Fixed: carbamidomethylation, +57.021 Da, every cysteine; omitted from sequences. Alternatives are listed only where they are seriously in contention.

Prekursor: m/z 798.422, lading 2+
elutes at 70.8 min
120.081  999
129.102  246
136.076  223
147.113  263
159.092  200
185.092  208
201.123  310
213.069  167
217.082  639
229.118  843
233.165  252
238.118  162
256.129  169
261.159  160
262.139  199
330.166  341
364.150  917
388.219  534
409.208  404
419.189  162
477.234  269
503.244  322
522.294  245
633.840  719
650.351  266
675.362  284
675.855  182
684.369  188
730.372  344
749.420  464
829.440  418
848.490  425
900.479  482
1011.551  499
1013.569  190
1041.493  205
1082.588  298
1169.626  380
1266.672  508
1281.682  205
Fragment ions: {"imm(F)": 120.081, "y1-H2O": 129.102, "imm(Y)": 136.076, "y1": 147.113, "PS internal": 185.092, "a2": 201.123, "DT internal": 217.082, "b2": 229.118, "IF-CO internal": 233.165, "PSA-H2O internal": 238.118, "PSA internal": 256.129, "IF internal": 261.159, "y2": 262.139, "b3": 330.166, "y3": 409.208, "y4": 522.294, "y11++": 633.840, "y5": 650.351, "y12-H2O++": 675.362, "y12-NH3++": 675.855, "y12++": 684.369, "y6": 749.420, "y7": 848.490, "y8": 1011.551, "y9": 1082.588, "y10": 1169.626, "y11": 1266.672}
Best candidate: LDTPSAYVVQIFDK 99%
Formula: C74H114N16O23
Monoisotopic mass: 1594.8243 Da
Explained intensity: 69%
Cleavages seen: 12 of 13
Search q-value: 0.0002
From protein: Apoptosis inhibitor 5 (PSYICH_LOCUS1230, A0A9P0CBN5)
Protein positions: 307-320
Taxon: Psylliodes chrysocephalus
Residues the ladder does not order: L1-D2

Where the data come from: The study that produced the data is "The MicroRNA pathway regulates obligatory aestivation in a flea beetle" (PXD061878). The specimen is from Psylliodes chrysocephalus. The proteins had been digested by trypsin. Mass spectrometer: Q Exactive. Fragmentation method: HCD.